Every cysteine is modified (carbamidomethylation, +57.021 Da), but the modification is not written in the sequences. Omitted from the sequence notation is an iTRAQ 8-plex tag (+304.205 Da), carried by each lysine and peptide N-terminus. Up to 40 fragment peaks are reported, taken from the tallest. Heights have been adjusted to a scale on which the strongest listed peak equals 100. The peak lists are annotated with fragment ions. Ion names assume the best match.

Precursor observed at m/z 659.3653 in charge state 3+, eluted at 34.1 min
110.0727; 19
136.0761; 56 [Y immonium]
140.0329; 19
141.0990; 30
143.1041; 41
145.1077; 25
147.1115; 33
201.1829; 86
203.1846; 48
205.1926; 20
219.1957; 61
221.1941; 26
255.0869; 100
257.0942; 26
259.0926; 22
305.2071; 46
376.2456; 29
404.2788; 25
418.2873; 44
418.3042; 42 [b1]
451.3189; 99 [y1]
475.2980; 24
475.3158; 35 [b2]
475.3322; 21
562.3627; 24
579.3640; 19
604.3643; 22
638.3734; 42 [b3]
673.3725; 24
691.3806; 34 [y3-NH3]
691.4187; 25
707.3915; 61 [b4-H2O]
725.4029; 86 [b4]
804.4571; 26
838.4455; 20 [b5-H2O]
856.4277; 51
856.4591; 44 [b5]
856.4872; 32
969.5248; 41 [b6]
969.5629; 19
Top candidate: IGYSMILDAEQK
Chance of being right: 0.99
Molecular formula: C74[13C]14H146N20[15N]2O26S
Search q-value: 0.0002
Observed mass: 1975.074 Da

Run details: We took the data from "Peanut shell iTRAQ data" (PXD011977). Sampled organism(s): Arachis hypogaea. Experimental condition: run type: fraction series; material: shell; extract: high-pH reversed-phase peptide fraction; itraq channels: mixed treatment conditions. Digest: trypsin. What were the spectra measured on? TripleTOF 5600.